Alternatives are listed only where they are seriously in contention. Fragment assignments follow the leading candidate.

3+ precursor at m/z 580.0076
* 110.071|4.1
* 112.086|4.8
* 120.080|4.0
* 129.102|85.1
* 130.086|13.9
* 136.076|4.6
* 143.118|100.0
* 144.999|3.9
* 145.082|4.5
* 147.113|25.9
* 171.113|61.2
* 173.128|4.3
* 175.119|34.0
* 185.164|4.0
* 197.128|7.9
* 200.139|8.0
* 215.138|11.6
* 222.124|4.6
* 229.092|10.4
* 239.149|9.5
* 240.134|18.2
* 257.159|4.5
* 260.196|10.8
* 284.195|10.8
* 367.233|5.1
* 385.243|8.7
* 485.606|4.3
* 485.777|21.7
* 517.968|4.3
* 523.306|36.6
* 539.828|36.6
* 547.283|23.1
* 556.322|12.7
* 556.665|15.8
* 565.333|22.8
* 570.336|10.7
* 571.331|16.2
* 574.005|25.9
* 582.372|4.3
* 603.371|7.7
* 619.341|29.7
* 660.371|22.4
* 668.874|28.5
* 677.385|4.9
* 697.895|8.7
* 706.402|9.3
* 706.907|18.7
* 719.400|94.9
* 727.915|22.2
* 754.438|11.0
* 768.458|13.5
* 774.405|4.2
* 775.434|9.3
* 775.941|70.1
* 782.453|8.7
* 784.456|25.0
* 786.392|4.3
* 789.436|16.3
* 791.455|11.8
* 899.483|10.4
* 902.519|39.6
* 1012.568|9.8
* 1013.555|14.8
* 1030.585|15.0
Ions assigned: 175.119 y1; 547.283 y5; 660.371 y6; 485.777 y9^2+; 677.385 y12^2+; 727.915 y13^2+; 784.456 y14^2+; 523.306 y14^3+; 171.113 b2; 284.195 b3; 385.243 b4; 539.828 b10^2+; 782.453 b15^2+; 619.341 y11-NH3^2+; 668.874 y12-NH3^2+; 719.400 y13-NH3^2+; 775.941 y14-NH3^2+; 367.233 b4-H2O; 143.118 a2; 574.005 parent-H2O^3+; 197.128 internal IT-H2O; 215.138 internal IT; 112.086 imm R-NH3
Best candidate: AVITVQRPGRIPTSSR
Confidence: highly likely
Mods: none
Elemental formula: C74H132N26O22
Calculated mass: 1737.0009 Da
Precursor error: +0.0 ppm
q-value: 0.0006
Protein match: Laminin subunit beta-1 (LAMB1, P07942)
Order not fixed by the main ion series: A1-V2, V5-R7, P8-R10, P12-S15

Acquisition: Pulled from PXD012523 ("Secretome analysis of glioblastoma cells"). The sample analysed here came from Homo sapiens. Sample conditions: strain: LN308 glioblastoma cell line; material: conditioned medium (secretome); medium: serum-free DMEM; extract: ethanol-precipitated proteins, tryptic digest. Proteolysis: trypsin. Instrument = Q Exactive; fragmentation = HCD.